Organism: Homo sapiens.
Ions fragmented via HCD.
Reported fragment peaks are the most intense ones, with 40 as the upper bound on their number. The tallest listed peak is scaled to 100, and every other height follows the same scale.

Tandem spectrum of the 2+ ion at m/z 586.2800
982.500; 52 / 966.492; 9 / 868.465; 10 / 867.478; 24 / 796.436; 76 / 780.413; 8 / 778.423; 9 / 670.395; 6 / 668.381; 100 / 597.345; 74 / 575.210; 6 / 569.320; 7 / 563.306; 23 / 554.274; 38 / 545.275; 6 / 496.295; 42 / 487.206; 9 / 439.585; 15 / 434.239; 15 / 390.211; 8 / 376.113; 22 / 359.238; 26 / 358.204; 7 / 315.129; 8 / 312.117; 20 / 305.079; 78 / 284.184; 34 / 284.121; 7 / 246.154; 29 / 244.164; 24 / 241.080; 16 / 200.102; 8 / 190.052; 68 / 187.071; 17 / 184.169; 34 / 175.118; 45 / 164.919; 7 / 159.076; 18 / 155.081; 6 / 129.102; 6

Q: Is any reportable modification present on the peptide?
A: Yes, the peptide carries acetylation on the N-terminus and oxidation on M1.

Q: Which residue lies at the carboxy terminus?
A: R, that is, arginine.

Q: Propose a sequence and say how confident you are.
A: (+42.01)-M(+15.99)DAQATHLAR (prob. 90%)

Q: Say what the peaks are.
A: 159.076 [internal DA-28]; 175.118 [y1]; 187.071 [internal DA]; 190.052 [b1]; 200.102 [internal AQ]; 241.080 [b2-64]; 246.154 [y2]; 305.079 [b2]; 312.117 [b3-64]; 315.129 [internal DAQ]; 359.238 [y3]; 376.113 [b3]; 390.211 [y7-17^2+]; 434.239 [y8^2+]; 496.295 [y4]; 554.274 [p-64^2+]; 575.210 [b5]; 597.345 [y5]; 668.381 [y6]; 778.423 [y7-18]; 796.436 [y7]; 867.478 [y8]; 982.500 [y9]